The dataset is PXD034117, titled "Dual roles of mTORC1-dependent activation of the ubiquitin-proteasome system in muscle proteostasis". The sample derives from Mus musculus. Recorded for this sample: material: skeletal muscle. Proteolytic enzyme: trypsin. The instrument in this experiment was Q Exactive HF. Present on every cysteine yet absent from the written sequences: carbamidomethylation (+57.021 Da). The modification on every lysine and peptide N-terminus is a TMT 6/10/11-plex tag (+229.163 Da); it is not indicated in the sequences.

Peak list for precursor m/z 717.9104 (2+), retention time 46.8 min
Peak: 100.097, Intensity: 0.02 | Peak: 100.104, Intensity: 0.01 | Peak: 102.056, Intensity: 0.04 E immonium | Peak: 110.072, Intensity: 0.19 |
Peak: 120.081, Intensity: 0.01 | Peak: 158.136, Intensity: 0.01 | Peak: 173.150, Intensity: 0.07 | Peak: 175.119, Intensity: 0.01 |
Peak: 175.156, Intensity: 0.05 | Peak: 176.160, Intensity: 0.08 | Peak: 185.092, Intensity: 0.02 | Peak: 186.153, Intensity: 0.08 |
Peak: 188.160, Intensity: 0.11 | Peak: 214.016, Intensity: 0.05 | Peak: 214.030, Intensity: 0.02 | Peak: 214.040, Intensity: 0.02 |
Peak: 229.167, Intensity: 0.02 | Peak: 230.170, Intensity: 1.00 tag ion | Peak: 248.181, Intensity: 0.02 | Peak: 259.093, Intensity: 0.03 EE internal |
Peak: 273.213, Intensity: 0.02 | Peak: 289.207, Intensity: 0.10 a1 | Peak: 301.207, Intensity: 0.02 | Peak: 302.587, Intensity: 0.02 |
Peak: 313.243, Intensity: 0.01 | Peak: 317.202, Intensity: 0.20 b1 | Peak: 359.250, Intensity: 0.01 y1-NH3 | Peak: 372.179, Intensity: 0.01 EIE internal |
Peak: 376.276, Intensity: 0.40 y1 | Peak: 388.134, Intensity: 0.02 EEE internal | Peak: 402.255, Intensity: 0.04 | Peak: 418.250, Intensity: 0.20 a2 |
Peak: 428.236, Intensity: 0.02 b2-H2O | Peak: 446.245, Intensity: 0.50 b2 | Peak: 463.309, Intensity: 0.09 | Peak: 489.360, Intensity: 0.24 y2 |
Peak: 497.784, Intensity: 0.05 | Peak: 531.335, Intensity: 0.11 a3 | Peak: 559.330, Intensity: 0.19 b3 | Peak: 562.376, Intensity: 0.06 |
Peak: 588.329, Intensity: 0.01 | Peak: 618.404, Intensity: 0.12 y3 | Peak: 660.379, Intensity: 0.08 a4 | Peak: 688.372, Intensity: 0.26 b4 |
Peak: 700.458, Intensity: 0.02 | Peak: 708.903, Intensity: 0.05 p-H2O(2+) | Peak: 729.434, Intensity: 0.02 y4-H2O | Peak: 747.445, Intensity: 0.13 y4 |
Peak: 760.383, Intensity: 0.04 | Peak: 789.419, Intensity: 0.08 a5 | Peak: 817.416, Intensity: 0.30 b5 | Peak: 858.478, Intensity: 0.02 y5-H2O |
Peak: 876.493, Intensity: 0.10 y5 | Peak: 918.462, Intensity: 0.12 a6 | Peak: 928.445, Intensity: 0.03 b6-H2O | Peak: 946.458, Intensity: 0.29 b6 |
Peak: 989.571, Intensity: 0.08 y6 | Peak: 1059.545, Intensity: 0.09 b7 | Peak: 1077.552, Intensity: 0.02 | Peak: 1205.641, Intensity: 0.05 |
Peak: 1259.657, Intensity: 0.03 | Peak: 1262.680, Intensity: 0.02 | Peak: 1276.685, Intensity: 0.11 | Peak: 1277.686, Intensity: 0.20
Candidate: SEIEEELK
Chance of being right: 50%
Could also be: SELEEELK, 50%
I/L variants: identical fragment masses.
Neutral mass: 1433.806 Da